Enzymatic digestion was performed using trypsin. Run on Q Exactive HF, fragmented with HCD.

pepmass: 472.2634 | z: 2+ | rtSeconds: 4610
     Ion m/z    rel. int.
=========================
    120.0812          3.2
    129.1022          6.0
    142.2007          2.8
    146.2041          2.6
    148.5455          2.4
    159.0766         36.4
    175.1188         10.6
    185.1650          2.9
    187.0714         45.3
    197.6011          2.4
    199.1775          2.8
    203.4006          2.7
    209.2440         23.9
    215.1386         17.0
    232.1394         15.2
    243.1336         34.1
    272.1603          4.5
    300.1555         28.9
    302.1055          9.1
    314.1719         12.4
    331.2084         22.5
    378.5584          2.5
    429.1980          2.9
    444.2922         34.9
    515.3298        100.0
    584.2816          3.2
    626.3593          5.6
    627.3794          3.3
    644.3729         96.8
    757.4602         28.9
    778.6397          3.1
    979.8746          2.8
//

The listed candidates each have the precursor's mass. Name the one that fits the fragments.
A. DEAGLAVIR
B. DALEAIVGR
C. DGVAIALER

Candidate B: DALEAIVGR. Counting the matched b and y ions gives 1 for A, 10 for B and 1 for C.

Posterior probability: 0.99
Peak labels: a2+ = 159.0766, y1+ = 175.1188, b2+ = 187.0714, int LE-CO = 215.1386, y2+ = 232.1394, int LE = 243.1336, a3+ = 272.1603, b3+ = 300.1555, int ALE = 314.1719, y3+ = 331.2084, b4+ = 429.1980, y4+ = 444.2922, y5+ = 515.3298, y6-H2O+ = 626.3593, y6+ = 644.3729, y7+ = 757.4602